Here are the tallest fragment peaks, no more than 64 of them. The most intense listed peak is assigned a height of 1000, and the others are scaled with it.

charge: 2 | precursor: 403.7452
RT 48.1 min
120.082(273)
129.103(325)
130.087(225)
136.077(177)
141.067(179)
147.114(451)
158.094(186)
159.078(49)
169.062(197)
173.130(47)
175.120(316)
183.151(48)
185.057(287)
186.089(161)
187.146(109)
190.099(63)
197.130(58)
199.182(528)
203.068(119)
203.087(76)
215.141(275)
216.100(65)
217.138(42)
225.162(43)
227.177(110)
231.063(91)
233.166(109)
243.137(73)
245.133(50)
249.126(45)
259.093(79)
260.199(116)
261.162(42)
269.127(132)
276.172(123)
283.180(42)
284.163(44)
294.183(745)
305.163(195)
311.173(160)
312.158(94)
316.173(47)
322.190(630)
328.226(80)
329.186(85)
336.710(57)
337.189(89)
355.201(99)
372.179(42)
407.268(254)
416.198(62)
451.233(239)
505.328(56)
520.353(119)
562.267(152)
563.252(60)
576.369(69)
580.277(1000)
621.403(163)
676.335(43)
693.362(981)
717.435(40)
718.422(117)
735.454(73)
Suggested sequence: ANTLIFK 99%
Formula: C38H63N9O10; Monoisotopic mass: 805.4698 Da; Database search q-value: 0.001; Precursor neutral mass: 805.476 Da
Identified fragments: Imm-F at 120.08; y1-H2O at 129.10; y1-NH3 at 130.09; y1 at 147.11; a2 at 158.09; b2-NH3 at 169.06; b2 at 186.09; b3-H2O at 269.13; y2-H2O at 276.17; y2 at 294.18; int. NTL-H2O at 311.17; int. TLI at 328.23; int. NTL at 329.19; y3 at 407.27; y4 at 520.35; y5 at 621.40; y6-H2O at 717.44; y6-NH3 at 718.42

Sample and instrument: enzyme=trypsin. MS instrument: Orbitrap Fusion Lumos | fragmentation: HCD.